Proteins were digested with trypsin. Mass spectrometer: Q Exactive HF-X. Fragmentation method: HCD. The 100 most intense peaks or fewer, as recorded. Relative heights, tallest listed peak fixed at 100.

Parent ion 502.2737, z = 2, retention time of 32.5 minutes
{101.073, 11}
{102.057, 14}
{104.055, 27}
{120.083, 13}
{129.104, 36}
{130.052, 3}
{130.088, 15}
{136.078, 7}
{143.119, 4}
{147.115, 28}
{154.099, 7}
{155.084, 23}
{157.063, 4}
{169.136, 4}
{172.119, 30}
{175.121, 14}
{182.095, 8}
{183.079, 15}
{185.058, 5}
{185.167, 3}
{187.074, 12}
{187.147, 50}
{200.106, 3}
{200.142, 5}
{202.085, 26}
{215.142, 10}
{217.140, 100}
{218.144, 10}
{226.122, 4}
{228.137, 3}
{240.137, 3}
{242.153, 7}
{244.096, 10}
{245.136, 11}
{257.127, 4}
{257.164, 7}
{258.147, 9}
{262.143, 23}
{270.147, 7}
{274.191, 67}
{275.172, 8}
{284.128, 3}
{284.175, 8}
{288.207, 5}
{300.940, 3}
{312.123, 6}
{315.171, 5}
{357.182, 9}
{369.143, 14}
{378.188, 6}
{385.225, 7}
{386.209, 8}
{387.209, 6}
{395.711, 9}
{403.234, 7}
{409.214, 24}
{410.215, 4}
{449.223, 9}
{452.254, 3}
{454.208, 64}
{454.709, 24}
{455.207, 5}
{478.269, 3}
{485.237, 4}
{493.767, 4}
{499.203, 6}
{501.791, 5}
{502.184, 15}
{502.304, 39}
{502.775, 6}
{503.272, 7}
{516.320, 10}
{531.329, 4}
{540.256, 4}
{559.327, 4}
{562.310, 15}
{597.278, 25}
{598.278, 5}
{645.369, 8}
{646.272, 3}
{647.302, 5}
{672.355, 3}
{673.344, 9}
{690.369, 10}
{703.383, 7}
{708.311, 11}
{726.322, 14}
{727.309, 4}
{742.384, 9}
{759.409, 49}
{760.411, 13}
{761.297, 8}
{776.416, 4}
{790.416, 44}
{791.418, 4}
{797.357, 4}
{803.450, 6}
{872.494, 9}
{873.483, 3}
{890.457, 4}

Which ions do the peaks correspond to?
147.115 [y1 +K]; 275.172 [y2 +Q]; 403.234 [y3 +Q]; 516.320 [y4 +L]; 645.369 [y5 +E]; 759.409 [y6 +N]; 872.494 [y7 +I]; 245.136 [b2 +MI]; 129.104 [y1-H2O]; 130.088 [y1-NH3]; 257.164 [y2-H2O]; 258.147 [y2-NH3]; 385.225 [y3-H2O]; 386.209 [y3-NH3]; 742.384 [y6-NH3]; 217.140 [a2]; 357.182 [internal INE]; 101.073 [Q immonium]; 102.057 [E immonium]; 104.055 [M immonium]; 218.144 [a2+i]; 760.411 [y6+i]

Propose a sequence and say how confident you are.
MINELQQK, firm

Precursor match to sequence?
m/z (calc) = 502.2657; error = +16.0 ppm.

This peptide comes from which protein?
N-acetyltransferase (CKN69_10525, A0A2R8A148, Carnobacterium divergens), residues 88 to 95.

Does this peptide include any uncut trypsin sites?
Zero.

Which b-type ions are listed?
b2.